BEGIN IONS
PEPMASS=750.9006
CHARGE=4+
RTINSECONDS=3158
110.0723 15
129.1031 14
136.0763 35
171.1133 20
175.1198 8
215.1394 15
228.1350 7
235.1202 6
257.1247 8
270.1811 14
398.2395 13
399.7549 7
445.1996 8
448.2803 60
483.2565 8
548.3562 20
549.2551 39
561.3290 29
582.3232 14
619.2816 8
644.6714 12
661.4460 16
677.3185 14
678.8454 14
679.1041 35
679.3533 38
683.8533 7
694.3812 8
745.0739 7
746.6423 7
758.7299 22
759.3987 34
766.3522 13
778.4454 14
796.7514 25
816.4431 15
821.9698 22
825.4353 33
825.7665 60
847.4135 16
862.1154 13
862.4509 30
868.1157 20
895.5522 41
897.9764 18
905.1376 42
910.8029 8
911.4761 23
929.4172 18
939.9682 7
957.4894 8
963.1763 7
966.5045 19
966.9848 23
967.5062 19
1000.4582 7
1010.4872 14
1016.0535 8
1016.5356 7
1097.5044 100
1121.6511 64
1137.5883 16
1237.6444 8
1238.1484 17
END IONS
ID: LGVQQSLGWVHYMIHEPEPHILLFR as its M+1 isotope
Probability: 0.90
Theoretical neutral mass: 2998.5640 Da
Matched intensity: 49%
Protein's organism: Homo sapiens
Interpreted peaks: {"175.1198": "y1", "548.3562": "y4", "661.4460": "y5", "399.7549": "y6^2+", "895.5522": "y7", "448.2803": "y7^2+", "1121.6511": "y9", "561.3290": "y9^2+", "694.3812": "y11^2+", "816.4431": "y13^2+", "897.9764": "y14^2+", "966.5045": "y15^2+", "644.6714": "y15^3+", "1137.5883": "y18^2+", "758.7299": "y18^3+", "1237.6444": "y20^2+", "825.4353": "y20^3+", "868.1157": "y21^3+", "910.8029": "y22^3+", "171.1133": "b2", "270.1811": "b3", "398.2395": "b4", "939.9682": "b16^2+", "957.4894": "y15-18^2+", "228.1350": "int. VQ", "235.1202": "int. PH", "257.1247": "int. QQ", "110.0723": "Imm-H", "136.0763": "Imm-Y", "825.7665": "y20^3+ 13C", "1238.1484": "y20^2+ 13C"}

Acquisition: The sample was prepared from Homo sapiens. Digestion protease: trypsin. The spectra were recorded with HCD fragmentation.